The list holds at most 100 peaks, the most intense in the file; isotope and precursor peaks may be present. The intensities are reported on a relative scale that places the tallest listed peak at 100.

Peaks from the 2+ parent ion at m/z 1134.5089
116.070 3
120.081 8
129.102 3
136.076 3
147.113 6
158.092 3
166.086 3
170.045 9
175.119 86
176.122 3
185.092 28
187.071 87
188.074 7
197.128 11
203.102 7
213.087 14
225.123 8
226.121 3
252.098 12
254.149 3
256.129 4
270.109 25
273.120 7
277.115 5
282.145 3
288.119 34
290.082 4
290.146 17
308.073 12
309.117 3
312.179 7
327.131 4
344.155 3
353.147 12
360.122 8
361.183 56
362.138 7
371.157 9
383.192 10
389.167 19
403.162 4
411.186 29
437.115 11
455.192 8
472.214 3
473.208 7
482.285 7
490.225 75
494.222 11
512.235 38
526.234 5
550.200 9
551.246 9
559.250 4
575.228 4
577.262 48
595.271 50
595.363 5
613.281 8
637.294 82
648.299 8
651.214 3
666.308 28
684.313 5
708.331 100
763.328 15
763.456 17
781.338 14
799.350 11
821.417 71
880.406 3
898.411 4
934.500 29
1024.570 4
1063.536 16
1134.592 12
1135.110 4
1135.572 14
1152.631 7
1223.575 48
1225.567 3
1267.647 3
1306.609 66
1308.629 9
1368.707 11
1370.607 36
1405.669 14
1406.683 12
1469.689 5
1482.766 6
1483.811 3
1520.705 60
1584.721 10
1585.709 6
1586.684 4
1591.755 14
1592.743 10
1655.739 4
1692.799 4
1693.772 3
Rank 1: (-17.03)-QIGETTADVM(+15.99)C(+57.02)EILAFEADR
P(correct): 99%
Mods: cyclisation to pyroglutamate on the N-terminus, oxidation on M10 and carbamidomethylation on C11; Theoretical neutral mass: 2267.0086 Da; Bonds covered: 18 of 19; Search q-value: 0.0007; Species: Spodoptera frugiperda; Neutral mass: 2267.003 Da; Order not shown by the fragments: Q1-I2
Fragment annotation: 120.081 immonium F, 158.092 y1-NH3, 175.119 y1, 176.122 y1+i, 185.092 int(TT-H2O), 187.071 int(GE), 188.074 int(GE)+i, 197.128 a2, 203.102 int(TT), 225.123 b2, 254.149 a3, 270.109 int(GET-H2O), 273.120 y2-NH3, 282.145 b3, 288.119 int(GET), 290.082 int(C(+57.02)E), 290.146 y2, 308.073 int(M(+15.99)C(+57.02)), 344.155 y3-NH3, 361.183 y3, 362.138 int(DVM(+15.99)), 383.192 a4, 389.167 int(GETT), 403.162 int(C(+57.02)EI), 411.186 b4, 437.115 int(M(+15.99)C(+57.02)E), 472.214 y4-H2O, 490.225 y4, 494.222 b5-H2O, 512.235 b5, 550.200 int(M(+15.99)C(+57.02)EI), 595.271 b6-H2O, 613.281 b6, 637.294 y5, 666.308 b7-H2O, 684.313 b7, 708.331 y6, 781.338 b8-H2O, 799.350 b8, 821.417 y7, 880.406 b9-H2O, 898.411 b9, 934.500 y8, 1063.536 y9, 1223.575 y10, 1306.609 y11-CH4SO, 1370.607 y11, 1405.669 y12-CH4SO, 1406.683 y12-CH4SO+i, 1469.689 y12, 1520.705 y13-CH4SO, 1584.721 y13, 1655.739 y14, 1692.799 y15-CH4SO

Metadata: Species in the dataset: Spodoptera frugiperda and Trichoplusia ni. Sample conditions: strain: Sf21; material: cells; extract: tryptic peptides, high pH reversed-phase prefractionated; method: MaxQuant Andromeda peak list, HCD FTMS. Proteolysis was carried out with trypsin. Where isotope peaks gave a fragment's charge, it was converted to its singly charged m/z.